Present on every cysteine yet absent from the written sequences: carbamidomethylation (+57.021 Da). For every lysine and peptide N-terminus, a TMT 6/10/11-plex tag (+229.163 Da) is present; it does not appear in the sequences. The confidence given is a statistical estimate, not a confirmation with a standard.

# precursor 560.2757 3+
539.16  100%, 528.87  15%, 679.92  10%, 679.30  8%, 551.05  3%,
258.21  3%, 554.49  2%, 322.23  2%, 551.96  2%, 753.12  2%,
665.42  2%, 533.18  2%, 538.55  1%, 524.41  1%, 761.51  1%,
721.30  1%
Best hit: SHTRYPEQEM[Oxidation]R, uncertain
Precursor neutral mass: 1677.805 Da
Peak identities:
  322.23 y2
  551.05 b7++
  679.30 b9++

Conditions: Species sampled: Rattus norvegicus. The sample: strain: Han Wistar (RjHan:WI); time: 12 weeks on diet; diet: CDAA and CSAA animals mixed in one TMT plex. The peptides come from proteins digested with trypsin. Which instrument and fragmentation? Orbitrap Fusion Lumos and CID. MS2 resolution: low (0.5 m/z tolerance).